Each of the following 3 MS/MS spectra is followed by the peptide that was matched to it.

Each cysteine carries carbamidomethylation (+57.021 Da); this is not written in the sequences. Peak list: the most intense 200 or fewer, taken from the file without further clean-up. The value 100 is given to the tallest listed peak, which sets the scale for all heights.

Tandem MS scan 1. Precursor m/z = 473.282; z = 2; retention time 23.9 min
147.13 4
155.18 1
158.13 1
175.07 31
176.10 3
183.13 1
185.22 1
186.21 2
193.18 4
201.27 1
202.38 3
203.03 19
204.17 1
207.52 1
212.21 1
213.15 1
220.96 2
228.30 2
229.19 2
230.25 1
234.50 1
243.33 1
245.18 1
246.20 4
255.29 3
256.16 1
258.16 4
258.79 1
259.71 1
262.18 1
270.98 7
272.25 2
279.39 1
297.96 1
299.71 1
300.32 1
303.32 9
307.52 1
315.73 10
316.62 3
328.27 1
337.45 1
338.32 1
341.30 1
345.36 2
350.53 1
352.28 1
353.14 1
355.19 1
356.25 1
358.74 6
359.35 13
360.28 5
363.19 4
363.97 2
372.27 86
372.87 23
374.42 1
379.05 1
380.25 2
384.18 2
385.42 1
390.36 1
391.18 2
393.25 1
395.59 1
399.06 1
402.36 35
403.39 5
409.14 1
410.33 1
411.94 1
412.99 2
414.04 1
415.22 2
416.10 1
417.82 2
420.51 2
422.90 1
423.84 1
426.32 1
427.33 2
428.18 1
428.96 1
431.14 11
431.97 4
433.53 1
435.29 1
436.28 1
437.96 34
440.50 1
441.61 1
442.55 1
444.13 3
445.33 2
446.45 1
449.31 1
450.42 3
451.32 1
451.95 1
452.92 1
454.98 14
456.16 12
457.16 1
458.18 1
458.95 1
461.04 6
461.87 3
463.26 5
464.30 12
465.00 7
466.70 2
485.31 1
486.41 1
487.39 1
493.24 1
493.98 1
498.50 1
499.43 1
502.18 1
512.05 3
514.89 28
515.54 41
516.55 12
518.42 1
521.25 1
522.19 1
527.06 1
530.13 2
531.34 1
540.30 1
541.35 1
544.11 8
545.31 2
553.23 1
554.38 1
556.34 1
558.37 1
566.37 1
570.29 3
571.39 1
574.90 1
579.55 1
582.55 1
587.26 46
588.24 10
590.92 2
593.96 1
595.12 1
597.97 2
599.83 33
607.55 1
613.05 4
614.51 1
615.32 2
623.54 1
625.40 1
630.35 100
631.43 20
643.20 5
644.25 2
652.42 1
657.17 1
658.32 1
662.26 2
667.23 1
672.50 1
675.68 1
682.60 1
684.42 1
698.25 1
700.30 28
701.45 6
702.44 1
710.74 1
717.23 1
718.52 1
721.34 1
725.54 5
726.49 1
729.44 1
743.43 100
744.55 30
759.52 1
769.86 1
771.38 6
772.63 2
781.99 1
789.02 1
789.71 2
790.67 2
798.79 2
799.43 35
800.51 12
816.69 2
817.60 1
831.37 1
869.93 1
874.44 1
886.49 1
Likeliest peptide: AMLDIVKR, probability 99%
Peak identities: y1 or a2 (175.07), b2 (203.03), y4²⁺ (258.16), y2 (303.32), y5²⁺ (315.73), y6²⁺ (372.27), y3 (402.36), y3 iso1 (403.39), b4 (431.14), b4 iso1 (431.97), y7²⁺ (437.96), p-H2O²⁺ (464.30), y5 (630.35), y5 iso1 (631.43), y6 (743.43), y6 iso1 (744.55), b7 (771.38)

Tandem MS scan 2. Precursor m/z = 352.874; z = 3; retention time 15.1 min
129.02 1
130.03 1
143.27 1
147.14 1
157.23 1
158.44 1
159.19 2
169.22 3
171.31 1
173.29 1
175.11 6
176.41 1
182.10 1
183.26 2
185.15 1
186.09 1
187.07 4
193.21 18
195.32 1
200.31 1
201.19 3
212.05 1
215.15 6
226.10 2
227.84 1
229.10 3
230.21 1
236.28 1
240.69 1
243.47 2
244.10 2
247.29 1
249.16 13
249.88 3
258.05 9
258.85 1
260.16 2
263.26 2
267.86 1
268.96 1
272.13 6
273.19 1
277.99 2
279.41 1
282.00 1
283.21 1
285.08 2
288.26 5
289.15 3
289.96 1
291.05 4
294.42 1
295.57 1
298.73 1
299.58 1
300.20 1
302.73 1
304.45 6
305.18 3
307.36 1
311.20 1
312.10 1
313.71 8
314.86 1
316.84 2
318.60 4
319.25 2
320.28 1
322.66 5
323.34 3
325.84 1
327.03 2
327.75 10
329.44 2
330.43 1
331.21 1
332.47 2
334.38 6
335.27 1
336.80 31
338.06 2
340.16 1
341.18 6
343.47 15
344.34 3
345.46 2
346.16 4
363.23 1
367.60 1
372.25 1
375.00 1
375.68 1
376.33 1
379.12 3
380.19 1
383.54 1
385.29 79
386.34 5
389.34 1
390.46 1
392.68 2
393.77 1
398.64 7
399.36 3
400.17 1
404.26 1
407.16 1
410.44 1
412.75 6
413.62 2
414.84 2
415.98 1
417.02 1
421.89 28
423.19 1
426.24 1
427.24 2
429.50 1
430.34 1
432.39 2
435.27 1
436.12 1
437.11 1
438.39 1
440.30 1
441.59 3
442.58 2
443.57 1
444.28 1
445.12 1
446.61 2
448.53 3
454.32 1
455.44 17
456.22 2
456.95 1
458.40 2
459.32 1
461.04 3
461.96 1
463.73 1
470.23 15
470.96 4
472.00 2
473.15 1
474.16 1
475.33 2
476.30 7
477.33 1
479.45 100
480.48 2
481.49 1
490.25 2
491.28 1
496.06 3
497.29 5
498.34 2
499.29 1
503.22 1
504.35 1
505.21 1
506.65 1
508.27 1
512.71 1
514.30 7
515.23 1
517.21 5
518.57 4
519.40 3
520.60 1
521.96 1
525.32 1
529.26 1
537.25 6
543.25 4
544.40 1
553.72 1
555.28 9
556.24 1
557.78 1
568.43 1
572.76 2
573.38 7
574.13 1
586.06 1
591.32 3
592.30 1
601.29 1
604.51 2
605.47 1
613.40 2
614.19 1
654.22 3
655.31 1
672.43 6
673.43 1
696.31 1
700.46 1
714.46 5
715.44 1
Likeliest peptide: ALEAELAALR, probability 85%
Peak identities: y1 (175.11), b4²⁺ (193.21), b5²⁺ (258.05), y2 (288.26), y6-H2O²⁺ (327.75), y6²⁺ (336.80), b4 or b8²⁺ (385.29), b5 (514.30), b5 iso1 (515.23), y6 (672.43), y6 iso1 (673.43)

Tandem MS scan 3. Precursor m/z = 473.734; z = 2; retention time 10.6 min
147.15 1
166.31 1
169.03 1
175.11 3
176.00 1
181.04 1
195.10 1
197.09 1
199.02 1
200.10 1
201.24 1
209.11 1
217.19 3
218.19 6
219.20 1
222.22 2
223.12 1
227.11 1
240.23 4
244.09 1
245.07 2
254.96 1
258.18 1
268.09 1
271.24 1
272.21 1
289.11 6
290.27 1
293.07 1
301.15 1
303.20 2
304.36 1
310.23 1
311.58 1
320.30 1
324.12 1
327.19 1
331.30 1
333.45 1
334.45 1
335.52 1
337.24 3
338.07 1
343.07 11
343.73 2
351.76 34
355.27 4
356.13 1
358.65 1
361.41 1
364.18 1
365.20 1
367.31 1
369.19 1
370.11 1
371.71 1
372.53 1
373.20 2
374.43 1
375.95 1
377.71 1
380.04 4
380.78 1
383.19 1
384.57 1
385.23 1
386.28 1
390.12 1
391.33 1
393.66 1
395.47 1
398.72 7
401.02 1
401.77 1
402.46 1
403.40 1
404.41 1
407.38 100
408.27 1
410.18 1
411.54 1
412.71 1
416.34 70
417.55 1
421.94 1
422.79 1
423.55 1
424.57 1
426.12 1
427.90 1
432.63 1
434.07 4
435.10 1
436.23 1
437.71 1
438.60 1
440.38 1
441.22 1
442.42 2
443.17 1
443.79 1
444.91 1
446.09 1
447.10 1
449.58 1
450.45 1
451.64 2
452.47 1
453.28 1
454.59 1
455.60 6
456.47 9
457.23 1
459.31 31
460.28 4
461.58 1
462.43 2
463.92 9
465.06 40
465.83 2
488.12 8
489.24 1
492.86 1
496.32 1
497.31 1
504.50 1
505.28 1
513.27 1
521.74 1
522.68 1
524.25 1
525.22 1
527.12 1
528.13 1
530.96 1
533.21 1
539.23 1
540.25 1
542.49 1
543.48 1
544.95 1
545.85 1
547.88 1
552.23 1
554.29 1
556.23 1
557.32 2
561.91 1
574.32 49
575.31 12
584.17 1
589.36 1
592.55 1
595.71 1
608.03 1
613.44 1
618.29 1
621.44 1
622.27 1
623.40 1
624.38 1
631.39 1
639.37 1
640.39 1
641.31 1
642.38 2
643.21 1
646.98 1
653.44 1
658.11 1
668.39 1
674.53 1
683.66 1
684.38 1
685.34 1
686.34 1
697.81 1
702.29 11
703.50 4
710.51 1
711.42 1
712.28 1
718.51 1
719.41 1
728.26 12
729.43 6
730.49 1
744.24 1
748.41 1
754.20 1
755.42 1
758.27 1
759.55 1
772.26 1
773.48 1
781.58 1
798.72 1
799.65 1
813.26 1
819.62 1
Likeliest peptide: DEKDGLNR, probability 99%
Peak identities: y1 (175.11), a2 (217.19), y2 (289.11), y6-H2O²⁺ or y6-NH3²⁺ (343.07), y6²⁺ (351.76), b3-H2O (355.27), b3-H2O iso1 (356.13), b3 (373.20), y7-H2O²⁺ (407.38), y7²⁺ (416.34), y4 (459.31), p-H2O²⁺ (465.06), b4 (488.12), b4 iso1 (489.24), y5-NH3 (557.32), y5 (574.32), y5 iso1 (575.31), y6 (702.29)

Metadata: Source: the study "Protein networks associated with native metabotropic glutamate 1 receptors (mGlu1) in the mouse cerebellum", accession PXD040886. The sample analysed here came from Mus musculus. The study identifies proteins associated with native metabotropic glutamate receptor 1 (mGlu1) in mouse cerebellum by co-immunoprecipitation with anti-mGlu1α antibodies followed by LC-MS/MS. Immunoprecipitations from wild-type cerebellum were compared with those from Grm1 knockout cerebellum, which served as controls for nonspecific binding, using two antibodies (rabbit and guinea pig). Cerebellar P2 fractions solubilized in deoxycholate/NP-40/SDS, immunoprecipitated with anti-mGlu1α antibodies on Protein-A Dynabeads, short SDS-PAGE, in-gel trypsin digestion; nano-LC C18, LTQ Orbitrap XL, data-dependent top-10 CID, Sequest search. Enzymatic digestion was performed using trypsin. The data were collected using CID fragmentation. Fragment masses are of low resolution, good to about 0.5 m/z.